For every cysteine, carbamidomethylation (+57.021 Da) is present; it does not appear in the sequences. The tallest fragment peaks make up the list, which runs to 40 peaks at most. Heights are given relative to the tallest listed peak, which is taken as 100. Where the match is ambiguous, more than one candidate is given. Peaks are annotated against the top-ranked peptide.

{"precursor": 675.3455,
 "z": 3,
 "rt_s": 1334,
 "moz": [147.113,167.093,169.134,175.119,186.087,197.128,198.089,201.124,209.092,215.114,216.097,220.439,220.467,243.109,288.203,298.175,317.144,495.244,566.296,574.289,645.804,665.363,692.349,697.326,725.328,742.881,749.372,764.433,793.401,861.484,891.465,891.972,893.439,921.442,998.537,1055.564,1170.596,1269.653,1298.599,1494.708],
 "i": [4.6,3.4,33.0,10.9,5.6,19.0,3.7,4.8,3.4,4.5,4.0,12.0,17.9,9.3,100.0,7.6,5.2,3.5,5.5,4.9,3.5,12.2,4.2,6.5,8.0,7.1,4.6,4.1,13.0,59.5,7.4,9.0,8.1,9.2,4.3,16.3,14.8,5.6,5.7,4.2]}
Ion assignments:
169.134	internal PV-CO
175.119	y1
186.087	internal GQ
197.128	internal PV
198.089	internal TN-H2O
201.124	internal VT
215.114	a3
216.097	internal TN
243.109	b3
288.203	y2
298.175	internal PVT
317.144	internal TTN
566.296	y4
574.289	internal PVVYD
665.363	y5
692.349	y12(2+)
742.881	y13(2+)
764.433	y6
793.401	y14(2+)
861.484	y7
891.465	y16(2+)
891.972	y16(2+) iso1
998.537	y8
1055.564	y9
1170.596	y10
1269.653	y11
Best hit: GGQPVTTNVDGHPVVYDIR, almost certain, 99%
PTMs: none
Chemical formula: C88H138N26O29
Theoretical neutral mass: 2023.0123 Da
Order not shown by the fragments: G1-Q3, P4-V5, Y16-D17

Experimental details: The analysed material came from Toxoplasma gondii RH. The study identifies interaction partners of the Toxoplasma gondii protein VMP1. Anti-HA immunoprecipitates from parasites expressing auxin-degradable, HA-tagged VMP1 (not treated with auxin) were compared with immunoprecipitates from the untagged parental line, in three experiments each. The sample: strain: RH TIR1; material: tachyzoites grown in human foreskin fibroblasts; genotype: VMP1 auxin-inducible degron, HA-tagged; treatment: no auxin (IAA); time: 48 h post-infection; extract: anti-HA immunoprecipitate. Protease: trypsin. Instrument: Q Exactive HF, HCD.